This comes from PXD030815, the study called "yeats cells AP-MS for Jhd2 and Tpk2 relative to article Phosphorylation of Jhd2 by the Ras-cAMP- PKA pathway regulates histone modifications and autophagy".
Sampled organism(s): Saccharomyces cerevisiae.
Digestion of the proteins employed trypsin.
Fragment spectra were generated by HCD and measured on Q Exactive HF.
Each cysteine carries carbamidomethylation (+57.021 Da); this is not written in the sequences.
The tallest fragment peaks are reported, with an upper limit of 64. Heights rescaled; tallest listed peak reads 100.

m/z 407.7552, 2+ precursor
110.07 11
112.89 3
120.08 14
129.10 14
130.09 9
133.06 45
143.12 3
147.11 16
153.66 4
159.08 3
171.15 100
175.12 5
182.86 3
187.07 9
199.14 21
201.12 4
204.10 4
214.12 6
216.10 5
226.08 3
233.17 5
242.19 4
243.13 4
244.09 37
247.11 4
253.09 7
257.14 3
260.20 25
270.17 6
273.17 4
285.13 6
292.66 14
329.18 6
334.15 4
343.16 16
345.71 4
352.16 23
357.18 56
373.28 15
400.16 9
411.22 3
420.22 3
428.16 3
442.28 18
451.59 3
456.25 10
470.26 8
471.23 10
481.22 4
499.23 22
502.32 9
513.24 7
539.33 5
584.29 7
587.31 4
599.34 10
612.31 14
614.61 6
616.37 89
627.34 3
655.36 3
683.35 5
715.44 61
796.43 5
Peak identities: 147.11 = y1 +K, 260.20 = y2 +L, 373.28 = y3 +L, 502.32 = y4 +E, 616.37 = y5 +N, 715.44 = y6 +V, 199.14 = b2 +VV, 129.10 = y1-H2O, 130.09 = y1-NH3, 242.19 = y2-H2O, 599.34 = y5-NH3, 171.15 = a2, 214.12 = int(VN), 216.10 = int(NE-CO), 226.08 = int(NE-H2O), 243.13 = int(EL), 244.09 = int(NE), 343.16 = int(VNE), 357.18 = int(NEL), 456.25 = int(VNEL), 470.26 = int(NELL)
Sequence: VVNELLK (99%)
Chemical formula: C37H67N9O11; Precursor error: -0.2 ppm; Explained intensity: 61%; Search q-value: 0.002; Precursor neutral mass: 813.496 Da; Residues the ladder does not order: none